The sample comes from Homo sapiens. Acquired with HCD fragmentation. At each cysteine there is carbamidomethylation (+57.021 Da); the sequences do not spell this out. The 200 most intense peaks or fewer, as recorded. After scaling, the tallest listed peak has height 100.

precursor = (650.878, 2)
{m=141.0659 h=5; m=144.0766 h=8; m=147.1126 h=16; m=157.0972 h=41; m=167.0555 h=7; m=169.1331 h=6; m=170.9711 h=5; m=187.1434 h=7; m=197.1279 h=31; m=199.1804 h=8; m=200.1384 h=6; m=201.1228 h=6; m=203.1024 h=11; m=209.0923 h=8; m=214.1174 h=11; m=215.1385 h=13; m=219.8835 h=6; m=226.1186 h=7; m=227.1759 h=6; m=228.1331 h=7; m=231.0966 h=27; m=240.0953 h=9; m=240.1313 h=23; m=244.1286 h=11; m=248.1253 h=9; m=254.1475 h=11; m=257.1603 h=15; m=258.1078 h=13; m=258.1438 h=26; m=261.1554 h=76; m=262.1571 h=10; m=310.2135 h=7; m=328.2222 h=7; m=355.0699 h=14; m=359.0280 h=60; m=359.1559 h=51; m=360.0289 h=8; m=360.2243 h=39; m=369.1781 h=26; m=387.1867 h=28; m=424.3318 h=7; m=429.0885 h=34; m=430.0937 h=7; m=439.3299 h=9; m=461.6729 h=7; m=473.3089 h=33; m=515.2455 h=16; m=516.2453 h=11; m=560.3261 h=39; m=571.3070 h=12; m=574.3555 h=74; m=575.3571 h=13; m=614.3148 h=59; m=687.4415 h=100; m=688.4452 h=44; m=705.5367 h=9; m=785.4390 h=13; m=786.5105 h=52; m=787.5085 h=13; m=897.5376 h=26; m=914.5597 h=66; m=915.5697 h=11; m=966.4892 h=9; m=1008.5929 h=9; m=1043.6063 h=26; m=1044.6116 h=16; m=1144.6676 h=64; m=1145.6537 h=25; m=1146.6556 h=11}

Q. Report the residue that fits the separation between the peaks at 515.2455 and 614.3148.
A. The residue matching the gap of 99.0693 is valine (V), residue mass 99.0684.

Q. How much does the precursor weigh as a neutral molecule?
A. Applying (m/z − 1.00728) × 2 yields 1299.741 Da.

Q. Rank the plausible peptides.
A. [Carbamyl]-ITEQVLTLVNK
Reliability: 99%

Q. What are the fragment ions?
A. 147.1126 -> y1, 261.1554 -> y2, 360.2243 -> y3, 473.3089 -> y4, 574.3555 -> y5, 687.4415 -> y6, 786.5105 -> y7, 914.5597 -> y8, 1043.6063 -> y9, 157.0972 -> b1, 258.1438 -> b2, 387.1867 -> b3, 515.2455 -> b4, 614.3148 -> b5, 244.1286 -> y2-NH3, 897.5376 -> y8-NH3, 240.1313 -> b2-H2O, 369.1781 -> b3-H2O, 187.1434 -> int LT-CO, 197.1279 -> int LT-H2O, 200.1384 -> int QV-CO, 203.1024 -> int TE-CO, 214.1174 -> int VN, 215.1385 -> int LT, 228.1331 -> int QV, 231.0966 -> int TE, 258.1078 -> int EQ, 310.2135 -> int LTL-H2O, 328.2222 -> int LTL, 359.1559 -> int TEQ, 262.1571 -> y2 M+1, 516.2453 -> b4 M+1, 575.3571 -> y5 M+1, 688.4452 -> y6 M+1, 787.5085 -> y7 M+1, 915.5697 -> y8 M+1, 1044.6116 -> y9 M+1